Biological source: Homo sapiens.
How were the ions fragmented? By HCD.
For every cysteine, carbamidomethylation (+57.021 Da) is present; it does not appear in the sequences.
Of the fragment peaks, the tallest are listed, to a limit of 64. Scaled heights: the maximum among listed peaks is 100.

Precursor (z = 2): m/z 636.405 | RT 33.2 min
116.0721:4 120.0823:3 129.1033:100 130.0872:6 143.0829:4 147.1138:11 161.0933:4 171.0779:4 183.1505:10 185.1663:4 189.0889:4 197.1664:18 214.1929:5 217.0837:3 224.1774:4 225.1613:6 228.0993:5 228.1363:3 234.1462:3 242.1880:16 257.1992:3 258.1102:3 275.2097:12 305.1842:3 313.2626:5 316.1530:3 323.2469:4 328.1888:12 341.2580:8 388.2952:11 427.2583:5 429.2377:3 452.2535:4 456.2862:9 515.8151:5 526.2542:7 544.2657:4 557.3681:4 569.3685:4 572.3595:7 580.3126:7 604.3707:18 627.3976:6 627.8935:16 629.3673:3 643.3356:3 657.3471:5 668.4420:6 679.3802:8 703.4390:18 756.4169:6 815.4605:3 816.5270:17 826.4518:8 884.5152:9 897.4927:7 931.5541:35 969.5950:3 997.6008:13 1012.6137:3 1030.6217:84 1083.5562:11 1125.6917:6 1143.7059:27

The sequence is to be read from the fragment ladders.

The precursor has m/z 636.405 and charge 2+, which gives a neutral mass of 1270.795 Da.

Reading the y ions from the C-terminus, with water plus a proton (19.018) as the start:
y1 147.1138: +128.0960 = K
y2 275.2097: +128.0959 = K
y3 388.2952: +113.0855 = L/I
y5 604.3707: +216.0755 = a gap (could be D + T, or E + S, in either order)
y6 703.4390: +99.0683 = V
y7 816.5270: +113.0880 = L/I
y8 931.5541: +115.0271 = D
y9 1030.6217: +99.0676 = V
y10 1143.7059: +113.0842 = L/I
From the last y ion up to MH+: 128.10 = K

b ladder, read from the N-terminal end, beginning with a proton (1.007):
b2 242.1880: +241.1807 = a gap (could be K + L/I, in either order)
b3 341.2580: +99.0700 = V
b4 456.2862: +115.0282 = D
b5 569.3685: +113.0823 = L/I
b6 668.4420: +99.0735 = V
b8 884.5152: +216.0732 = a gap (could be D + T, or E + S, in either order)
b9 997.6008: +113.0856 = L/I
b10 1125.6917: +128.0909 = K
(MH+ - H2O) less the final b ion: 128.10 = K

Result: KLVDLV{216.0732}LKK, incomplete where a mass is shown. Read L as L or I.

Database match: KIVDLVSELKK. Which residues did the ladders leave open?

SE weighs 216.075, for the gap of 216.0732.
Peptide mass: 1270.786 Da (calculated).

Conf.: confident
Fragment matches: y1-H2O = 129.1033, y1-NH3 = 130.0872, y1 = 147.1138, int. SE-CO = 189.0889, a2 = 214.1929, int. SE = 217.0837, b2-H2O = 224.1774, b2-NH3 = 225.1613, b2 = 242.1880, y2-H2O = 257.1992, y2 = 275.2097, a3 = 313.2626, int. VSE = 316.1530, b3-H2O = 323.2469, int. IVD = 328.1888, b3 = 341.2580, y3 = 388.2952, int. VDLV = 427.2583, int. LVSE = 429.2377, b4 = 456.2862, y9++ = 515.8151, b5 = 569.3685, y10++ = 572.3595, y5 = 604.3707, p-H2O++ = 627.3976, p-NH3++ = 627.8935, b6 = 668.4420, y6 = 703.4390, y7 = 816.5270, b8 = 884.5152, y8 = 931.5541, b9 = 997.6008, y9-H2O = 1012.6137, y9 = 1030.6217, b10 = 1125.6917, y10 = 1143.7059